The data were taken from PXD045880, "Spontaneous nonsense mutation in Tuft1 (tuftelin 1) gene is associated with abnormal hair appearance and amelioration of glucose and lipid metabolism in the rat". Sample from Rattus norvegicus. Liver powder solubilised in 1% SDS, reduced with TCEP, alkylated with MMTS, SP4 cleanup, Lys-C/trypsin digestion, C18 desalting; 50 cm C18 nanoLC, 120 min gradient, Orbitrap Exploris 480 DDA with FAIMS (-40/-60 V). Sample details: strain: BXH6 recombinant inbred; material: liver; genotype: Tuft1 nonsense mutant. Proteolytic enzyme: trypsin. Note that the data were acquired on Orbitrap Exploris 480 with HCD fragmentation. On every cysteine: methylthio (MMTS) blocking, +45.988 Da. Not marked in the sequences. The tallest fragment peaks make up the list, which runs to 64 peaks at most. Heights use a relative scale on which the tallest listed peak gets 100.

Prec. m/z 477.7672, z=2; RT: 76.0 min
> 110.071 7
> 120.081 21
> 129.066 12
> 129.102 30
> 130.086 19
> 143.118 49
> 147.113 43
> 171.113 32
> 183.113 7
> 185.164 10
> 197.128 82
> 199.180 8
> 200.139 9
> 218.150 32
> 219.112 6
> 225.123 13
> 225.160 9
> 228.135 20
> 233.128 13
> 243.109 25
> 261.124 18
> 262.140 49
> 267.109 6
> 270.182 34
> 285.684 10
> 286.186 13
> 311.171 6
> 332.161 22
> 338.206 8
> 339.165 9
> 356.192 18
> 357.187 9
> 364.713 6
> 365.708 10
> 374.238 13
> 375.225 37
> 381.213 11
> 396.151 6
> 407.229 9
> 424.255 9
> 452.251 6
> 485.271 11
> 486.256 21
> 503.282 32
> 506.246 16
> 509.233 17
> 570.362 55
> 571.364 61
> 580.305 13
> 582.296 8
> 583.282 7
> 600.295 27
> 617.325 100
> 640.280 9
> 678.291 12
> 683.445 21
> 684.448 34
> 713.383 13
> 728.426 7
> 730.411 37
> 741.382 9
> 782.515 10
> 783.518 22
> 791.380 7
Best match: (-17.03)-QILNQIDK, 99%
Mods: cyclisation to pyroglutamate on the N-terminus
Molecular formula: C42H71N11O14
Explained intensity: 48%
Cleavages seen: 6 of 7
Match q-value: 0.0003
Precursor neutral mass: 953.520 Da
Marked peaks: 129.10 y1-H2O+, 130.09 y1-NH3+, 147.11 y1+, 197.13 a2+, 200.14 int(LN-CO), 225.12 b2+, 228.14 int(LN), 243.11 int(NQ), 262.14 y2+, 338.21 b3+, 356.19 int(LNQ), 365.71 y6++, 375.23 y3+, 424.26 a4+, 452.25 b4+, 485.27 y4-H2O+, 486.26 y4-NH3+, 503.28 y4+, 580.31 b5+, 600.30 y5-NH3+, 617.33 y5+, 713.38 y6-NH3+, 730.41 y6+
Likely co-fragmented peptide: HEELMLGDPCLK [z=3] - 267.11 b2+, 396.15 b3+, 506.25 y4+, 509.23 b4+, 640.28 b5+, 678.29 y6+, 791.38 y7+